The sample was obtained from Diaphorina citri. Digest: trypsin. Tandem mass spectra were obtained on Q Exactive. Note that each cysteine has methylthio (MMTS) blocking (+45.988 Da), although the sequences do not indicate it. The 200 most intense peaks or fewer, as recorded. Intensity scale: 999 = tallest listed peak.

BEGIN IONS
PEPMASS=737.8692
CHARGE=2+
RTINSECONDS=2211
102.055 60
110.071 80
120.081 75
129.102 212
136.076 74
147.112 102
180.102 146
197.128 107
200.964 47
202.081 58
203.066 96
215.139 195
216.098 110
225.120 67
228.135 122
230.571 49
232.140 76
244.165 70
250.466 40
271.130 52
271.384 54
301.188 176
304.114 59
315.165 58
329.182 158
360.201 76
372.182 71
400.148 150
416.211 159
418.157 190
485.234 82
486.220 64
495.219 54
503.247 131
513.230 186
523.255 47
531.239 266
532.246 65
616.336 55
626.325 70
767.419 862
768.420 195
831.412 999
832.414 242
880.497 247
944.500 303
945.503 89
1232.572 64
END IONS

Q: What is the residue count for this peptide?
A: Number of residues: 14.

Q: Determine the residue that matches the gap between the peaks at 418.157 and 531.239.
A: For a gap of 113.082, the match is leucine or isoleucine (L/I), with residue mass 113.084.

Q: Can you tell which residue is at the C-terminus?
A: Residue: arginine (R).

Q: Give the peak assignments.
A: 203.066 [b2]; 216.098 [int. TGG]; 228.135 [int. NL]; 232.140 [y2]; 304.114 [b3]; 329.182 [int. TGGI]; 360.201 [y3]; 400.148 [b5-H2O]; 416.211 [y7++]; 418.157 [b5]; 503.247 [a6]; 513.230 [b6-H2O]; 531.239 [b6]; 532.246 [b6 isotope]; 767.419 [y7-CH4SO]; 768.420 [y7-CH4SO isotope]; 831.412 [y7]; 832.414 [y7 isotope]; 880.497 [y8-CH4SO]; 944.500 [y8]; 945.503 [y8 isotope]

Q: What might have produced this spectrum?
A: SDTGGIIPM(+15.99)NLQGR - 99%

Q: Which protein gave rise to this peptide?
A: Uncharacterized protein LOC103515307 (LOC103515307, A0A1S3DCY9), residues 11 to 24.

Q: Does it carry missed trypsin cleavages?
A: No missed cleavages.

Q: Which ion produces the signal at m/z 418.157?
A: The peak at m/z 418.157 comes from b5, that is, the first 5 residues (SDTGG), charge 1+.